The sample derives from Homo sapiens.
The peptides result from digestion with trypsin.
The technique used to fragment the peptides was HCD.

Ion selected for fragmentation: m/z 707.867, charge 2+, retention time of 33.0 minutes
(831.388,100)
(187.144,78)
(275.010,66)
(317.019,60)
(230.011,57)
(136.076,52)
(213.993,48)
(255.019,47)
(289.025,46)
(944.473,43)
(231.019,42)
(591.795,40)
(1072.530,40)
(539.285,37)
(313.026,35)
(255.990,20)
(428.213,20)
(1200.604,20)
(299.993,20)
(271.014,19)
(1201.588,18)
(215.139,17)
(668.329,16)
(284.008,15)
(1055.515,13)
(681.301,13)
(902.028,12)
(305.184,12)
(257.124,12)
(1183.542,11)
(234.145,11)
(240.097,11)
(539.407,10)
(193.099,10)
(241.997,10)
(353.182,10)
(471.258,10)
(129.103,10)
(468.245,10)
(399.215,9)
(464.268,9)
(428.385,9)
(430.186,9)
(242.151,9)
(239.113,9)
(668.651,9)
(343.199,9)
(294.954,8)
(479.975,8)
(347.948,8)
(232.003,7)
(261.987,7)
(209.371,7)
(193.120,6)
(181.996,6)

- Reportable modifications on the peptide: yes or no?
  Negative.

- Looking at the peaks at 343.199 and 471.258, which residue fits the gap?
  Between the peaks lies a gap of 128.059, matching glutamine (Q), for which the residue mass is 128.059.

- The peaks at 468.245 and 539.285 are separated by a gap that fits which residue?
  With a residue mass of 71.037, alanine (A) matches the gap of 71.040.

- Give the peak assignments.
  831.388: y7; 187.144: a2; 136.076: imm. Y; 944.473: y8; 591.795: y10-H2O++; 1072.530: y9; 539.285: y5; 1200.604: y10; 215.139: b2; 668.329: y6; 1055.515: y9-NH3; 305.184: y3; 257.124: int(QQ); 234.145: y2; 471.258: b4; 129.103: y1-H2O; 468.245: y4; 242.151: int(LQ); 343.199: b3

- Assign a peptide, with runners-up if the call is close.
    TLQQLYEAYASK: high, 99%

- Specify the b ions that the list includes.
  b2, b3 and b4.

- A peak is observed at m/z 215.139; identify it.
  Ion b2 is the peak at m/z 215.139: the first 2 residues (TL), charge 1+.

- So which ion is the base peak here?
  m/z 831.388 = y7; the last 7 residues (YEAYASK), charge 1+.